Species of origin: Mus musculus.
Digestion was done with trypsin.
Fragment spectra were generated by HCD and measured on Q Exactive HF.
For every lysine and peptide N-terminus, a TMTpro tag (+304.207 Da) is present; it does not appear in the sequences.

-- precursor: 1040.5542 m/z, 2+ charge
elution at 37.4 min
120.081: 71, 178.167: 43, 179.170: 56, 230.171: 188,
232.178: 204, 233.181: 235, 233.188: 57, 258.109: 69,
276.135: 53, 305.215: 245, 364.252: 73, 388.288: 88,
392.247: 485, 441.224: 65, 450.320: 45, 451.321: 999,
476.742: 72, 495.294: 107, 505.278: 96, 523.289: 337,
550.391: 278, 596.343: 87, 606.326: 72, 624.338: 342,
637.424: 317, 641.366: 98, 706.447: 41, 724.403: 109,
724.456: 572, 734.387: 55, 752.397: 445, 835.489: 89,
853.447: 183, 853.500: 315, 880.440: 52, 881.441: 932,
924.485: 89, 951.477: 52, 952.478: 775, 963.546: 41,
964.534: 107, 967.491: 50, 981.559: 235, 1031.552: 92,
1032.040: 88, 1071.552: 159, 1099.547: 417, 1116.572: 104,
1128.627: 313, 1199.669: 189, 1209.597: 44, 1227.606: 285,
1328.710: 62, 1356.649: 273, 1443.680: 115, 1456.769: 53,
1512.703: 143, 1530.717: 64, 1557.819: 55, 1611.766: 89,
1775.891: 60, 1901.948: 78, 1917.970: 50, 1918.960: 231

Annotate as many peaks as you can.
120.081: imm. F
258.109: internal QE
276.135: internal FQ
305.215: cleaved tag
364.252: a1
392.247: b1
451.321: y1
495.294: a2
505.278: b2-H2O
523.289: b2
550.391: y2
596.343: a3
606.326: b3-H2O
624.338: b3
637.424: y3
706.447: y4-H2O
724.403: a4
724.456: y4
734.387: b4-H2O
752.397: b4
835.489: y5-H2O
853.447: a5
853.500: y5
881.441: b5
924.485: a6
952.478: b6
963.546: y6-H2O
964.534: y6-NH3
981.559: y6
1031.552: parent-H2O(2+)
1032.040: parent-NH3(2+)
1071.552: a7
1099.547: b7
1128.627: y7
1199.669: y8
1209.597: b8-H2O
1227.606: b8
1328.710: y9
1356.649: b9
1443.680: b10
1456.769: y10
1512.703: b11-H2O
1530.717: b11
1557.819: y11
1611.766: b12-H2O

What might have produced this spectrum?
SMTQEAFQESSVK - 0.99

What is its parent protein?
SUN domain-containing protein 2 (Sun2, Q8BJS4), residues 411 to 423.

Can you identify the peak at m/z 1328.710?
Peak m/z 1328.710 -> y9: the last 9 residues (EAFQESSVK), charge 1+.

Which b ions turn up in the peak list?
b1, b2, b3, b4, b5, b6, b7, b8, b9, b10 and b11.

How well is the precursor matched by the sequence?
Calculated m/z 1040.5475 implies an error of +6.5 ppm.